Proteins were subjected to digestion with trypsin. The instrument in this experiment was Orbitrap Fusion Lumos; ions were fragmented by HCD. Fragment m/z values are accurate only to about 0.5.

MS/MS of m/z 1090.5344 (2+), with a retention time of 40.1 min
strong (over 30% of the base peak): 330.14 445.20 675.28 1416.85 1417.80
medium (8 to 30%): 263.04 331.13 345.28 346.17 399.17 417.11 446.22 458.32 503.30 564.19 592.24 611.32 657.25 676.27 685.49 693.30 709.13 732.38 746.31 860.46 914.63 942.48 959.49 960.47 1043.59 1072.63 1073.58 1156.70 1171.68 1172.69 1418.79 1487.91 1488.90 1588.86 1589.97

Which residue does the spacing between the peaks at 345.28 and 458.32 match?
The gap amounts to 113.04; the matching residue is leucine or isoleucine (L/I) at residue mass 113.08.

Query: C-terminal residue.
K (lysine).

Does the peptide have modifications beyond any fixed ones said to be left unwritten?
Yes, specifically cyclisation to pyroglutamate on the N-terminus and oxidation on M3.

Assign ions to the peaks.
345.28	y3 +VVK
458.32	y4 +I
685.49	y6 +QV
914.63	y8 +ND
1043.59	y9 +E
1156.70	y10 +L
1416.85	y12 +PY
709.13	y12^2+
1487.91	y13 +A
1588.86	y14 +T
330.14	b3 +[Gln->pyro-Glu]-QAM[Oxidation]
445.20	b4 +D
592.24	b5 +F
693.30	b6 +T
675.28	b6-H2O
746.31	b7-H2O
417.11	a4
564.19	a5
446.22	b4 M+1
1417.80	y12 M+1
1488.90	y13 M+1
1589.97	y14 M+1

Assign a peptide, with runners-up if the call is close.
[Gln->pyro-Glu]-QAM[Oxidation]DFTAPYLENDQVIVVK - 99%

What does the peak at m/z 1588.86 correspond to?
mz=1588.86; ion=y14; description=the last 14 residues (TAPYLENDQVIVVK), charge 1+

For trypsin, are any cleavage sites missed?
The peptide contains none.